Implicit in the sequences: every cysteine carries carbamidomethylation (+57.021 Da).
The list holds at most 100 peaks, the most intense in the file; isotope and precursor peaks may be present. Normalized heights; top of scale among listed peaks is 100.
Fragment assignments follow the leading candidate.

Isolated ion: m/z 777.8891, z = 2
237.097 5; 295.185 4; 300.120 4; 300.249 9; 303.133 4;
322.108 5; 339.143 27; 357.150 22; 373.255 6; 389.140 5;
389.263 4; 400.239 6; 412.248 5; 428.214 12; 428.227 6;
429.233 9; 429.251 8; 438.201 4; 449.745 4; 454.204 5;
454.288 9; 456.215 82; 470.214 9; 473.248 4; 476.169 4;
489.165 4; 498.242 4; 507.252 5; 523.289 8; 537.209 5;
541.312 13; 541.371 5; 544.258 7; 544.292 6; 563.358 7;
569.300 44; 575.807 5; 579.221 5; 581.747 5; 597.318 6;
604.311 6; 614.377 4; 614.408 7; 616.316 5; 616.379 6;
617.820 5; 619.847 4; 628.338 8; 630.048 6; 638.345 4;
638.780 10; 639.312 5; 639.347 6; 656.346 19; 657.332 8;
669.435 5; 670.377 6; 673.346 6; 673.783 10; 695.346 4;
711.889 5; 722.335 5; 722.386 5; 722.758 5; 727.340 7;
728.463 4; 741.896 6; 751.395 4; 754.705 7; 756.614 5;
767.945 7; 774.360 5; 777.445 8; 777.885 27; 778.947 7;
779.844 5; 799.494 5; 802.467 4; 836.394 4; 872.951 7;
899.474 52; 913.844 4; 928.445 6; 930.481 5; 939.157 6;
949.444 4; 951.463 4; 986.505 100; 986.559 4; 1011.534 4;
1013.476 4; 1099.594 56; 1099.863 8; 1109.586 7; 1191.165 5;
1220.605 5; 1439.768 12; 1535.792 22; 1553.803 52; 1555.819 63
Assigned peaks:
m/z 300.12: b3+
m/z 438.20: b5-H2O+
m/z 456.22: b5+
m/z 569.30: b6+
m/z 628.34: y11++
m/z 639.35: y5+
m/z 899.47: y7+
m/z 986.51: y8+
m/z 1099.59: y9+
m/z 1439.77: y13+
ID: DPSGVLSPYSYTLR, 90%
Modified residues: none
Formula: C70H107N17O23
Monoisotopic mass: 1553.7726 Da
Explained intensity: 34%
Backbone bonds with an ion: 6 of 13
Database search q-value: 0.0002
Precursor neutral mass: 1553.764 Da
Order not fixed by the main ion series: P2-S3, G4-V5, P8-Y9, S10-R14

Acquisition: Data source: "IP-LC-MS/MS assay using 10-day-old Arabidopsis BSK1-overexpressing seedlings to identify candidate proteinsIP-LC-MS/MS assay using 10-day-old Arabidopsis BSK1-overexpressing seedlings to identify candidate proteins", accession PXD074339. The sample was obtained from Arabidopsis thaliana. Enzyme: trypsin. MS instrument: timsTOF Pro | fragmentation: CID.